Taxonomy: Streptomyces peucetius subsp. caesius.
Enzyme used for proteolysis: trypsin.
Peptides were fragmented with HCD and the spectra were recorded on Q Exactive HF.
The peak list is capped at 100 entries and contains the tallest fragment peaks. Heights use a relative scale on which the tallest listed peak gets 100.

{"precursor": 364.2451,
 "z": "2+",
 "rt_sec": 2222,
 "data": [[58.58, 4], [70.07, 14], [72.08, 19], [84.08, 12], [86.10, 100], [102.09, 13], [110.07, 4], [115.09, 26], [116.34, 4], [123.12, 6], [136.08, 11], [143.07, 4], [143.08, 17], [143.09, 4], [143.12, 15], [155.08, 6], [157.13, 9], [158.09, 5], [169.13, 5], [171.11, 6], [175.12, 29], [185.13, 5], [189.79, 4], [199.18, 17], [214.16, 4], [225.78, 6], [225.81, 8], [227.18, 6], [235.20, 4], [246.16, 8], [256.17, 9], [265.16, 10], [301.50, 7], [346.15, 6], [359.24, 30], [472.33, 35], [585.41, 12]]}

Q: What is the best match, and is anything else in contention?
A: AALLLAR
Confidence: good, 95%

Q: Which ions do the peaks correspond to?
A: 86.10 (imm(L/I)), 115.09 (a2), 143.08 (b2), 157.13 (int. AL-CO), 158.09 (y1-NH3), 175.12 (y1), 185.13 (int. AL), 199.18 (int. LL-CO), 227.18 (int. LL), 246.16 (y2), 256.17 (b3), 359.24 (y3), 472.33 (y4), 585.41 (y5)

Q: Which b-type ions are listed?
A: b2 and b3.

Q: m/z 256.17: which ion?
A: The signal at m/z 256.17 corresponds to b3, namely the first 3 residues (AAL), charge 1+.

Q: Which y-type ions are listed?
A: y1, y2, y3, y4 and y5.

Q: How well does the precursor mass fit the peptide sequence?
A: The theoretical m/z is 364.2449, which gives an error of +0.6 ppm.